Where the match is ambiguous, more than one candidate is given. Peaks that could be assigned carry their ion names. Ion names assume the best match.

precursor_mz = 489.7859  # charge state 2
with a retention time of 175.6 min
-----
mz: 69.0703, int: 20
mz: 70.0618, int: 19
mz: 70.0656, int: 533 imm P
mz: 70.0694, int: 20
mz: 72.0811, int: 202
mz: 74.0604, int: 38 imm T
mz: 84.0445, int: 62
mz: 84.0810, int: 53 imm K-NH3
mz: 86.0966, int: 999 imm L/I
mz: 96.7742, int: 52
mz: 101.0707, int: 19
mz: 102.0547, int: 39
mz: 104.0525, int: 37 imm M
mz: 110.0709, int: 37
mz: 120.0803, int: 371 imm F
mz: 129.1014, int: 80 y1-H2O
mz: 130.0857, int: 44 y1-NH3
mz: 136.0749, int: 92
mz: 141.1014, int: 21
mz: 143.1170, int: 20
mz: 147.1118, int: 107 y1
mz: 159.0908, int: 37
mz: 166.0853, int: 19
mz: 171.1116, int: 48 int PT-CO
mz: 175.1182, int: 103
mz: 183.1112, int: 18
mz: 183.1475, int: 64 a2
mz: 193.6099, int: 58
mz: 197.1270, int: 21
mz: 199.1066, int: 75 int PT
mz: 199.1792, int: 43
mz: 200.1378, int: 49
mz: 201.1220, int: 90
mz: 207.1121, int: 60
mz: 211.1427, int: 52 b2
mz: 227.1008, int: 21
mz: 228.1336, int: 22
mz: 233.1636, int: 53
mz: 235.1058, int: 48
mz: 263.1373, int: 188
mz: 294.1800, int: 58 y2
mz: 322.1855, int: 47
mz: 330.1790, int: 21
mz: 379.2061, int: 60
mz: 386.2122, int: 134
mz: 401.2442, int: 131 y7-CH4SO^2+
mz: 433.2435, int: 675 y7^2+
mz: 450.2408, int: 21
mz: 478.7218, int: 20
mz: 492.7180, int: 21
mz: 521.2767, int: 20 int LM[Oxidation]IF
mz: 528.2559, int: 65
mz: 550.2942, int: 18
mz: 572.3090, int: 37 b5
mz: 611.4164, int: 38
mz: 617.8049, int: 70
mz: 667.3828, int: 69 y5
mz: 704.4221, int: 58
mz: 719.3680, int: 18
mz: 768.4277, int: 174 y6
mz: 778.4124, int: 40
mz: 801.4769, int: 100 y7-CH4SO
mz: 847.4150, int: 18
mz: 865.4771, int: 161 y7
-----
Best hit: IPTLM[Oxidation]IFK
Estimated confidence: uncertain, 50%
Runners-up: IPTLM[Oxidation]LFK - uncertain, 50%

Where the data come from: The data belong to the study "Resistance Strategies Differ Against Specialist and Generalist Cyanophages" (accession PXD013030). Sample details: organism: Synechococcus; treatment: cyanophage infection. The protease here was trypsin. Acquired on Q Exactive with HCD.